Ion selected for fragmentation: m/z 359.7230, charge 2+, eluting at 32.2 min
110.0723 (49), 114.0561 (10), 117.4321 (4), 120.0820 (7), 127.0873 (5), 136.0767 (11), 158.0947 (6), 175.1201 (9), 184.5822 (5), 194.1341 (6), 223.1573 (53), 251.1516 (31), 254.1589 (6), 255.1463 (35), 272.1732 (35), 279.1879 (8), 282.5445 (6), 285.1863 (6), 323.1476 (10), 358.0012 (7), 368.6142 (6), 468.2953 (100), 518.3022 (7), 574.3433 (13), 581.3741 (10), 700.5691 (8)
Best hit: HLPVPR [90%]
Formula: C33H55N11O7; Calculated mass: 717.4286 Da; Error: +4.0 ppm; Explained intensity: 72%
Labelled peaks: 110.0723 imm. H, 158.0947 y1-NH3, 175.1201 y1, 223.1573 a2, 251.1516 b2, 255.1463 y2-NH3, 272.1732 y2, 468.2953 y4, 581.3741 y5

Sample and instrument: The sample is from Homo sapiens. Fragmentation by HCD.